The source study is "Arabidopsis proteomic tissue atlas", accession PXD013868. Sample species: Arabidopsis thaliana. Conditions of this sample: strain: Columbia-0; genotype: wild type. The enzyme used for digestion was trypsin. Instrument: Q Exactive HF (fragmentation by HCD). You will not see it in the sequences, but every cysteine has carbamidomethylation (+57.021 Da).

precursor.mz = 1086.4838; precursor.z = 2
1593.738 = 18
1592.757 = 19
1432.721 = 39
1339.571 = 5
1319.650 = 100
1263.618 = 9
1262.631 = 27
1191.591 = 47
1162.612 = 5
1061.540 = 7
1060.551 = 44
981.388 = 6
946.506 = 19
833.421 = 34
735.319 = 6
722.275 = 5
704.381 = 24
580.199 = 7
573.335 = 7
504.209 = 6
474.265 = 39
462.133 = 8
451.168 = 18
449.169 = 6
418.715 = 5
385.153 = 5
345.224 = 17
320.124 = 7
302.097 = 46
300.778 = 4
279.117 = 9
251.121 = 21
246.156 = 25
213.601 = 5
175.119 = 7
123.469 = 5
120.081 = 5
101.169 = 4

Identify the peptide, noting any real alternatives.
MFGDECLGAMNIEMVEVAR
Confidence: almost certain, 99%

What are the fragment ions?
y(12)+ at 1319.650, y(10)+ at 1191.591, internal-GDE at 302.097, y(9)+ at 1060.551, y(4)+ at 474.265, y(13)+ at 1432.721, y(7)+ at 833.421, y(11)+ at 1262.631, y(2)+ at 246.156, y(6)+ at 704.381, a(2)+ at 251.121, y(14)+ at 1592.757, y(8)+ at 946.506, b(4)+ at 451.168, y(3)+ at 345.224, b(2)+ at 279.117, internal-GDEC at 462.133, y(5)+ at 573.335, y(1)+ at 175.119, b(5)+ at 580.199, internal-FGD at 320.124, b(9)+ at 981.388, internal-FGDE at 449.169, immonium F at 120.081, b(12)+ at 1339.571

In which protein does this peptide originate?
Glucuronokinase 1 (GLCAK1, Q93ZC9), residues 286 to 304 (other genes whose proteins hold it: 5).

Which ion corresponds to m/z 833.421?
The peak at m/z 833.421 comes from y(7)+, that is, the last 7 residues (EMVEVAR), charge 1+.

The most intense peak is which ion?
Assignment for m/z 1319.650: y(12)+, i.e. the last 12 residues (GAMNIEMVEVAR), charge 1+.